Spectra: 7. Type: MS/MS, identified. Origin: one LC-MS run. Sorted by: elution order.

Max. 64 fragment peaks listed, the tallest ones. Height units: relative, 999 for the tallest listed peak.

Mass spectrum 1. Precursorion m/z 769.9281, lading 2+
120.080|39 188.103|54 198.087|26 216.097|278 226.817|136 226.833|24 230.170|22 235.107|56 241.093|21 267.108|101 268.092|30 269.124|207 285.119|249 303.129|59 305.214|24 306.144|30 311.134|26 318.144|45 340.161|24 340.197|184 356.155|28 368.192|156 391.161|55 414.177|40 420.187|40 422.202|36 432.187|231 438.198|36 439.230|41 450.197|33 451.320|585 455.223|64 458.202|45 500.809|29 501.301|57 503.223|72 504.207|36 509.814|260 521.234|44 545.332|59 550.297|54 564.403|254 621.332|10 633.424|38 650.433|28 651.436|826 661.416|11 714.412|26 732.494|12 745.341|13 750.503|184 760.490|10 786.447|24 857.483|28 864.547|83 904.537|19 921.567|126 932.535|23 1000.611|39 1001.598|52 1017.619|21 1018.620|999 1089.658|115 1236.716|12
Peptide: NTSFAPGNVSIK[+304.2071]
P(correct): 99%
Other candidates: -
Ion assignments: 451.320 -> y1; 564.403 -> y2; 651.436 -> y3; 750.503 -> y4; 864.547 -> y5; 921.567 -> y6; 1018.620 -> y7; 509.814 -> y7++; 1089.658 -> y8; 545.332 -> y8++; 1236.716 -> y9; 216.097 -> b2; 303.129 -> b3; 450.197 -> b4; 521.234 -> b5; 633.424 -> y3-H2O; 732.494 -> y4-H2O; 904.537 -> y6-NH3; 1000.611 -> y7-H2O; 1001.598 -> y7-NH3; 500.809 -> y7-H2O++; 501.301 -> y7-NH3++; 198.087 -> b2-H2O; 285.119 -> b3-H2O; 432.187 -> b4-H2O; 503.223 -> b5-H2O; 504.207 -> b5-NH3; 188.103 -> a2; 422.202 -> a4; 235.107 -> int. SF; 269.124 -> int. PGN; 306.144 -> int. SFA; 340.161 -> int. APGN; 368.192 -> int. PGNV; 455.223 -> int. PGNVS; 120.080 -> immonium F; 305.214 -> tag ion

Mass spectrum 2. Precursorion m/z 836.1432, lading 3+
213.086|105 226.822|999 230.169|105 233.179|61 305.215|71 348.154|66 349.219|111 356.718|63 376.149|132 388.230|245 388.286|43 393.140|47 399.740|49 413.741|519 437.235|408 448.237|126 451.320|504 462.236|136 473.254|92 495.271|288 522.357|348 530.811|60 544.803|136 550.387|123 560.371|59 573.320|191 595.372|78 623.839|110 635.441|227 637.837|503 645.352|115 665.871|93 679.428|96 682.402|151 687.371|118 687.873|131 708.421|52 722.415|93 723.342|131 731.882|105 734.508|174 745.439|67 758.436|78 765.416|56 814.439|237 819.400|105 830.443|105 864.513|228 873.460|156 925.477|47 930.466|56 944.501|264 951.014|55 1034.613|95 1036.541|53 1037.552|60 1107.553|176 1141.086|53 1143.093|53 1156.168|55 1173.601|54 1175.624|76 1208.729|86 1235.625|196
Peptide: [+304.2071]-VVGHEYVGEVVGIGQEVK[+304.2071]
P(correct): 99%
Other candidates: -
Ion assignments: 451.320 -> y1; 550.387 -> y2; 679.428 -> y3; 864.513 -> y5; 1034.613 -> y7; 560.371 -> b3; 349.219 -> b4++; 413.741 -> b5++; 495.271 -> b6++; 544.803 -> b7++; 573.320 -> b8++; 637.837 -> b9++; 687.371 -> b10++; 765.416 -> b12++; 305.215 -> tag ion; 687.873 -> b10++ isotope

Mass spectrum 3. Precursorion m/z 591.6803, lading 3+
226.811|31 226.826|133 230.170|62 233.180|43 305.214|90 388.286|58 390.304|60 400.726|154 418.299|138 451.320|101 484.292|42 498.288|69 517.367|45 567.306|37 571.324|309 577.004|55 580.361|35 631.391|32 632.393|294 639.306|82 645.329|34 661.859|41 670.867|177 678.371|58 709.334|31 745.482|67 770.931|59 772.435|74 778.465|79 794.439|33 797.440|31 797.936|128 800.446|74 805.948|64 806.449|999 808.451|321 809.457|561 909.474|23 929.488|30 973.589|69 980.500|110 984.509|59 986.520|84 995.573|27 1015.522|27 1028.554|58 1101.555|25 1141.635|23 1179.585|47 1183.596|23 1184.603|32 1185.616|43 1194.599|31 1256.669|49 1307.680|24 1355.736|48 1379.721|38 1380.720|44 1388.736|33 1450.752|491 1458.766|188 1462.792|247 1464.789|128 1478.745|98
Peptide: [+304.2071]-LVDIVEPTEK[+304.2071] with a sodium ion in place of a proton (+21.982 Da) (unlocalised)
P(correct): 90%
Other candidates: -
Ion assignments: 451.320 -> y1; 580.361 -> y2; 778.465 -> y4; 929.488 -> y5; 1028.554 -> y6; 1141.635 -> y7; 571.324 -> y7++; 1256.669 -> y8; 1355.736 -> y9; 678.371 -> y9++; 418.299 -> b1; 517.367 -> b2; 632.393 -> b3; 745.482 -> b4; 995.573 -> b6; 390.304 -> a1; 305.214 -> tag ion

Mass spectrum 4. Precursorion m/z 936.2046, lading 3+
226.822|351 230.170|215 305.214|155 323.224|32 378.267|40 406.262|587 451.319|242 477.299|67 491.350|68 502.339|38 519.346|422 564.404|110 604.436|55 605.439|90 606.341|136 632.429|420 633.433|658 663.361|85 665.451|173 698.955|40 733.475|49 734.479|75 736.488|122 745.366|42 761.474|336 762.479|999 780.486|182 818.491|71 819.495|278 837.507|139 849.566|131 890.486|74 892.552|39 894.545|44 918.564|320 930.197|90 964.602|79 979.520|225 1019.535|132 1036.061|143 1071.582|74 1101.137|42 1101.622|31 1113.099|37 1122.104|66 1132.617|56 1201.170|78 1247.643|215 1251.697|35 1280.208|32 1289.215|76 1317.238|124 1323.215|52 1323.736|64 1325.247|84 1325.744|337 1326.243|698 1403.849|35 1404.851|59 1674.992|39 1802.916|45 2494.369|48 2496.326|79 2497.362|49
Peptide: [+304.2071]-TAEGVQEIDYK[+304.2071]DIATLK[+304.2071]
P(correct): 99%
Other candidates: -
Ion assignments: 451.319 -> y1; 564.404 -> y2; 665.451 -> y3; 736.488 -> y4; 849.566 -> y5; 964.602 -> y6; 698.955 -> y7++; 780.486 -> y8++; 1674.992 -> y9; 894.545 -> y10++; 1101.137 -> y14++; 1201.170 -> y16++; 406.262 -> b1; 477.299 -> b2; 606.341 -> b3; 663.361 -> b4; 890.486 -> b6; 1019.535 -> b7; 1132.617 -> b8; 1247.643 -> b9; 979.520 -> b12++; 1036.061 -> b13++; 1071.582 -> b14++; 1122.104 -> b15++; 1113.099 -> b15-H2O++; 378.267 -> a1; 930.197 -> parent-H2O+++; 305.214 -> tag ion

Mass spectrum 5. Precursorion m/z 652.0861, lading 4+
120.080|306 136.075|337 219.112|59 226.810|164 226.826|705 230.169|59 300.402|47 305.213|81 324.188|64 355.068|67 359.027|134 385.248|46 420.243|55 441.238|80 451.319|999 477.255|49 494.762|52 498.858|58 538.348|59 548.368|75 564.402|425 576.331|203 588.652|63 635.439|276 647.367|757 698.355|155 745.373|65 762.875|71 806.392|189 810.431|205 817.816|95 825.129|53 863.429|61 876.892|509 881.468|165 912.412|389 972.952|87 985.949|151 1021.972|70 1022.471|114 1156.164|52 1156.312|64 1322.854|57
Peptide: [+304.2071]-DVGAYALSESSSGSDAFALK[+304.2071] with a sodium ion in place of a proton (+21.982 Da) (unlocalised)
P(correct): 90%
Other candidates: -
Ion assignments: 451.319 -> y1; 564.402 -> y2; 635.439 -> y3; 698.355 -> y11++; 762.875 -> y12++; 806.392 -> y13++; 420.243 -> b1; 576.331 -> b3; 647.367 -> b4; 810.431 -> b5; 881.468 -> b6; 219.112 -> int. AF; 120.080 -> immonium F; 136.075 -> immonium Y; 305.213 -> tag ion

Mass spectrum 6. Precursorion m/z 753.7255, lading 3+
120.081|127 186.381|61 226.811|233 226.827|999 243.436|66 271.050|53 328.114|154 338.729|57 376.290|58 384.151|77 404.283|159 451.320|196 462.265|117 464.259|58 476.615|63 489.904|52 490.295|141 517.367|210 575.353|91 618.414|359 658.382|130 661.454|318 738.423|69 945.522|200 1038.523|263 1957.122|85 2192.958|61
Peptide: [+304.2071]-VLTPDDFQGENYISLSR at M+1
P(correct): 99%
Other candidates: -
Ion assignments: 462.265 -> y4; 575.353 -> y5; 1038.523 -> y9; 404.283 -> b1; 517.367 -> b2; 618.414 -> b3; 945.522 -> b6; 376.290 -> a1; 328.114 -> int. PDD; 120.081 -> immonium F

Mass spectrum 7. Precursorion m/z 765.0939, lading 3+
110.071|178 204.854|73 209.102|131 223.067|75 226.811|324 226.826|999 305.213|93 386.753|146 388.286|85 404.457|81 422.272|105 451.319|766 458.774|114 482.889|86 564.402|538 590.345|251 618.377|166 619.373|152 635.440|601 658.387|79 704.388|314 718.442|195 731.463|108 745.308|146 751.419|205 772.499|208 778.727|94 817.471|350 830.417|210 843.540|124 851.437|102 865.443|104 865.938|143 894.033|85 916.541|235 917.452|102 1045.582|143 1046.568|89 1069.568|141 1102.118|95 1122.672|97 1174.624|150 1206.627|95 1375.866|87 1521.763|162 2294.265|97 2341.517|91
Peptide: [+304.2071]-GLN[+0.9840]NLVEEFEAHAIK[+304.2071]
P(correct): 95%
Other candidates: -
Ion assignments: 451.319 -> y1; 564.402 -> y2; 635.440 -> y3; 772.499 -> y4; 386.753 -> y4++; 843.540 -> y5; 422.272 -> y5++; 590.345 -> b3; 704.388 -> b4; 817.471 -> b5; 916.541 -> b6; 1045.582 -> b7; 1174.624 -> b8; 1521.763 -> b11; 865.443 -> b13++; 209.102 -> int. AH; 110.071 -> immonium H; 305.213 -> tag ion; 865.938 -> b13++ isotope

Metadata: The protease used was trypsin. Instrument used: Orbitrap Fusion Lumos.